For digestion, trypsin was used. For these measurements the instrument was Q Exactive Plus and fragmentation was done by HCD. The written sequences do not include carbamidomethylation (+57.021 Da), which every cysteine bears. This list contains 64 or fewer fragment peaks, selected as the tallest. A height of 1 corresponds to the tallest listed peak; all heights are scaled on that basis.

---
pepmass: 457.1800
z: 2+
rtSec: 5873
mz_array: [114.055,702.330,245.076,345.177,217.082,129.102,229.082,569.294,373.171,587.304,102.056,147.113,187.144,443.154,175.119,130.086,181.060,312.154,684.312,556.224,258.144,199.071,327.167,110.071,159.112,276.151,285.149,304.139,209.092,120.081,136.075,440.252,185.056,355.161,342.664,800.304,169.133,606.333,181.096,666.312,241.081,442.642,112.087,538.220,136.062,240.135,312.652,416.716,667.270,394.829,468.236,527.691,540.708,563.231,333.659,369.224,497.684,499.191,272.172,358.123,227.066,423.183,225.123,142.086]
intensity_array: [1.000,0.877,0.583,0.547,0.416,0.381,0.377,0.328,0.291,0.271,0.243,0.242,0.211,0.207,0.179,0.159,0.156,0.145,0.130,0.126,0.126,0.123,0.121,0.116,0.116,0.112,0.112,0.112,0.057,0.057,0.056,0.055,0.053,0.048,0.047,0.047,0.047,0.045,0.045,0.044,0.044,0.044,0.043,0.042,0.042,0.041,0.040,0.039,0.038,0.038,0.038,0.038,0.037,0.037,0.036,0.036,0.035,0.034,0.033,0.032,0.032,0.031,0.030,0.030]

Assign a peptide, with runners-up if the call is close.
{"[+42.0106]-ADELS[+79.9663]EK": "99%"}

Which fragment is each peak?
imm. E = 102.056; b1 = 114.055; y1-H2O = 129.102; y1-NH3 = 130.086; y1 = 147.113; internal DE-CO = 217.082; internal DE-H2O = 227.066; b2 = 229.082; internal DE = 245.076; y2-H2O = 258.144; y2 = 276.151; y3-H3PO4 = 345.177; b3 = 358.123; y3 = 443.154; y4-H2O = 538.220; y5-H3PO4 = 587.304; y5-H2O = 667.270; y6-H3PO4 = 702.330; y6 = 800.304

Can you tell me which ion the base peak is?
That's b1 at m/z 114.055, in other words the first residue (A), charge 1+.

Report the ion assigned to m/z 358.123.
m/z 358.123 is due to b3, that is, the first 3 residues (ADE), charge 1+.

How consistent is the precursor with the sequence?
From the calculated m/z, 457.1812, an error of -2.5 ppm follows.

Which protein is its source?
Caveolin-1 (CAV1, Q03135), residues 33 to 39.